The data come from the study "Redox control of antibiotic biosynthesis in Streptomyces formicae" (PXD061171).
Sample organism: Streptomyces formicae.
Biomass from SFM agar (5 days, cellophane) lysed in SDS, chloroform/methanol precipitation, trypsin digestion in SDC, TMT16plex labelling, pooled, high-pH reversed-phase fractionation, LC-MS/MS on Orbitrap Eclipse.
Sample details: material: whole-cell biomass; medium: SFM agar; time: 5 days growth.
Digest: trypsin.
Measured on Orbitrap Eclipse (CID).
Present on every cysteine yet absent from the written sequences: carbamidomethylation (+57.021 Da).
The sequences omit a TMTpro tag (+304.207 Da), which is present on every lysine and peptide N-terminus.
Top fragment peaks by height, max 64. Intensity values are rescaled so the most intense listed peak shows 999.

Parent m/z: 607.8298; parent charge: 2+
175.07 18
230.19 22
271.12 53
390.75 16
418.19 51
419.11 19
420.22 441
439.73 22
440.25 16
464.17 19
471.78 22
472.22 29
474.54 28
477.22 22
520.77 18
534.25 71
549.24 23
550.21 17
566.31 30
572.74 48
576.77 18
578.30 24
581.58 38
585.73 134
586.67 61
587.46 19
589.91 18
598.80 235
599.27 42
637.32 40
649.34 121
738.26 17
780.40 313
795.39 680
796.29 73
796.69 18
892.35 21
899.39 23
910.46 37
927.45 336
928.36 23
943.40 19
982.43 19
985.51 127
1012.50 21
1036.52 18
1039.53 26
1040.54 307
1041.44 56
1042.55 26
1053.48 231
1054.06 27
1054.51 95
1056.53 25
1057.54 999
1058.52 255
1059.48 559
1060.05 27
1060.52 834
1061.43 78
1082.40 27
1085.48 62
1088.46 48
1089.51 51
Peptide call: DGTAMFLR
Est. probability: 99%
Not ruled out: none found
Chemical formula: C47[13C]7H88N12[15N]2O15S | Error: +0.1 ppm | Share of listed intensity explained: 29% | Bond coverage: 6 of 7 | From protein: Single-stranded DNA-binding protein (KY5_2580, A0A291Q7S6) | Position in protein: 50-57 | Order taken from the database: G2-T3
Assignments:
175.07 18 unknown
230.19 22 unknown
271.12 53 unknown
390.75 16 unknown
418.19 51 unknown
419.11 19 unknown
420.22 441 unknown
439.73 22 unknown
440.25 16 unknown
464.17 19 unknown
471.78 22 unknown
472.22 29 unknown
474.54 28 unknown
477.22 22 unknown
520.77 18 unknown
534.25 71 unknown
549.24 23 unknown
550.21 17 unknown
566.31 30 y4
572.74 48 unknown
576.77 18 unknown
578.30 24 b3
581.58 38 unknown
585.73 134 unknown
586.67 61 unknown
587.46 19 unknown
589.91 18 unknown
598.80 235 parent-H2O²⁺
599.27 42 unknown
637.32 40 y5
649.34 121 b4
738.26 17 unknown
780.40 313 b5
795.39 680 y7
796.29 73 unknown
796.69 18 unknown
892.35 21 unknown
899.39 23 unknown
910.46 37 unknown
927.45 336 b6
928.36 23 unknown
943.40 19 unknown
982.43 19 unknown
985.51 127 unknown
1012.50 21 unknown
1036.52 18 unknown
1039.53 26 unknown
1040.54 307 b7
1041.44 56 unknown
1042.55 26 unknown
1053.48 231 unknown
1054.06 27 unknown
1054.51 95 unknown
1056.53 25 unknown
1057.54 999 unknown
1058.52 255 unknown
1059.48 559 unknown
1060.05 27 unknown
1060.52 834 unknown
1061.43 78 unknown
1082.40 27 unknown
1085.48 62 unknown
1088.46 48 unknown
1089.51 51 unknown